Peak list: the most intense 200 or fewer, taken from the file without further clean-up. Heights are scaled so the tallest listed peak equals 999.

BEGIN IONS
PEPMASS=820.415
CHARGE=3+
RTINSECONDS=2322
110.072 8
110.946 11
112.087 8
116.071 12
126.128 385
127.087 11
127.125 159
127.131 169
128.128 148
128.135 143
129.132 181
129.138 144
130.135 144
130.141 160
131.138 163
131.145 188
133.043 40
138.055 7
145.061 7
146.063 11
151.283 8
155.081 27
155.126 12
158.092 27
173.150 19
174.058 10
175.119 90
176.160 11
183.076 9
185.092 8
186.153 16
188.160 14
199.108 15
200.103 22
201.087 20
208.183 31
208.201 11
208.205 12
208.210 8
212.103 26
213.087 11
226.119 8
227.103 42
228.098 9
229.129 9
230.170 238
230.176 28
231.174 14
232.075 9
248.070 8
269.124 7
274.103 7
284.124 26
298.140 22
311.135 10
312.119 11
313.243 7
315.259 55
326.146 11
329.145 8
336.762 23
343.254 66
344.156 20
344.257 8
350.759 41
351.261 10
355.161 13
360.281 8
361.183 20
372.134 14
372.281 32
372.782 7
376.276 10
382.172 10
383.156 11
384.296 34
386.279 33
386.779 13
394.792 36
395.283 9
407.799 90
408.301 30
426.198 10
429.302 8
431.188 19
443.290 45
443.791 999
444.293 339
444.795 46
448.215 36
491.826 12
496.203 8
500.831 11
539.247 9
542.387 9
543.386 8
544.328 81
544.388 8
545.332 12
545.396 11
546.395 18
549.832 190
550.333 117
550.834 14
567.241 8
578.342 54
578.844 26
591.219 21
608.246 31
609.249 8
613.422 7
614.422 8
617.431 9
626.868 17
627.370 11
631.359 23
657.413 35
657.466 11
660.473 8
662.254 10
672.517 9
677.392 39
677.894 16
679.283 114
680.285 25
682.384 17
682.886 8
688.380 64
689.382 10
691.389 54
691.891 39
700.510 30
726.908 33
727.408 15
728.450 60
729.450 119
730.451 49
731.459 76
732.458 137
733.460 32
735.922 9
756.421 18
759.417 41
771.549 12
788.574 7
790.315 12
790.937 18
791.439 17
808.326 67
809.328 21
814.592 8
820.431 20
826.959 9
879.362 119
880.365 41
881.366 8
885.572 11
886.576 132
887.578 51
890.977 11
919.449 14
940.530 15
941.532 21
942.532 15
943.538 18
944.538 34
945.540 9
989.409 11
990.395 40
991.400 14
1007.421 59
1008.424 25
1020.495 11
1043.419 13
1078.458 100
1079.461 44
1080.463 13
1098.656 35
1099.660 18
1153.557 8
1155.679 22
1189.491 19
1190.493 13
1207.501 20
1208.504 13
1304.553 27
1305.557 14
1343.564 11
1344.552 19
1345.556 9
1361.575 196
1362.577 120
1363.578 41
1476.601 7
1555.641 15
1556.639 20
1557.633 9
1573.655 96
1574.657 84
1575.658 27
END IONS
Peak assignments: 175.119: y1 +R, 361.183: y3 +GE, 448.215: y4 +S, 608.246: y5 +C[Carbamidomethyl], 679.283: y6 +A, 808.326: y7 +E, 879.362: y8 +A, 1007.421: y9 +Q, 1078.458: y10 +A, 1207.501: y11 +E, 1304.553: y12 +P, 1361.575: y13 +G, 1476.601: y14 +D, 1573.655: y15 +P, 343.254: b1 +[TMT6plex]-I, 700.510: b2 +K[TMT6plex], 350.759: b2++, 771.549: b3 +A, 386.279: b3++, 886.576: b4 +D, 443.791: b4++, 1098.656: b6 +PD, 549.832: b6++, 1155.679: b7 +G, 578.342: b7++, 626.868: b8++ +P, 691.389: b9++ +E, 726.908: b10++ +A, 790.937: b11++ +Q, 890.977: b13++ +AE, 158.092: y1-NH3, 344.156: y3-NH3, 431.188: y4-NH3, 591.219: y5-NH3, 662.254: y6-NH3, 790.315: y7-H2O, 989.409: y9-H2O, 990.395: y9-NH3, 1189.491: y11-H2O, 1343.564: y13-H2O, 1344.552: y13-NH3, 1555.641: y15-H2O, 1556.639: y15-NH3, 682.384: b9-H2O++, 315.259: a1, 672.517: a2, 127.087: int(GP-CO), 145.061: int(SG), 155.081: int(GP), 183.076: int(EA-H2O), 185.092: int(DP-CO), 199.108: int(PE-CO), 200.103: int(AQ), 201.087: int(EA), 213.087: int(DP), 227.103: int(PE), 232.075: int(AC[Carbamidomethyl]), 248.070: int(C[Carbamidomethyl]S), 274.103: int(SGE), 284.124: int(ADP), 298.140: int(PEA), 311.135: int(EAQ-H2O), 329.145: int(EAQ), 355.161: int(GPEA), 426.198: int(PEAQ), 429.302: int(K[TMT6plex]A), 496.203: int(PDGPE), 544.328: int(K[TMT6plex]AD), 567.241: int(PDGPEA), 112.087: R-NH3 immonium, 133.043: C(cam) immonium, 230.170: tag ion, 126.128: reporter ion, 127.125: reporter ion, 127.131: reporter ion, 128.128: reporter ion, 128.135: reporter ion, 129.132: reporter ion, 129.138: reporter ion, 130.135: reporter ion, 130.141: reporter ion, 131.138: reporter ion, 131.145: reporter ion, 231.174: tag ion M+1, 344.257: b1 M+1, 351.261: b2++ M+1, 386.779: b3++ M+1, 444.293: b4++ M+1, 444.795: b4++ M+2, 545.332: int(K[TMT6plex]AD) M+1, 550.333: b6++ M+1, 550.834: b6++ M+2, 578.844: b7++ M+1, 609.249: y5 M+1, 627.370: b8++ M+1, 680.285: y6 M+1, 682.886: b9-H2O++ M+1, 691.891: b9++ M+1, 727.408: b10++ M+1, 791.439: b11++ M+1, 809.328: y7 M+1, 880.365: y8 M+1, 881.366: y8 M+2, 887.578: b4 M+1, 991.400: y9-NH3 M+1, 1008.424: y9 M+1, 1079.461: y10 M+1, 1080.463: y10 M+2, 1099.660: b6 M+1, 1190.493: y11-H2O M+1, 1208.504: y11 M+1, 1305.557: y12 M+1, 1345.556: y13-NH3 M+1, 1362.577: y13 M+1, 1363.578: y13 M+2, 1557.633: y15-NH3 M+1, 1574.657: y15 M+1, 1575.658: y15 M+2
Call: [TMT6plex]-IK[TMT6plex]ADPDGPEAQAEAC[Carbamidomethyl]SGER
Match probability: 0.99
Mods: a TMT 6/10/11-plex tag on the N-terminus, a TMT 6/10/11-plex tag on K2 and carbamidomethylation on C15; Elemental formula: C96[13C]8H169N27[15N]2O37S; Backbone bonds with an ion: 17 of 18; Protein: H/ACA ribonucleoprotein complex subunit 2 (NHP2, Q9NX24); Protein positions: 4-22

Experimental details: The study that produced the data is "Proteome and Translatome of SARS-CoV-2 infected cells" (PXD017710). Species: Homo sapiens. Experimental condition: run type: fraction series; material: cells; fraction: 2. Digestion enzyme: trypsin. Spectra were recorded on Q Exactive HF using HCD fragmentation.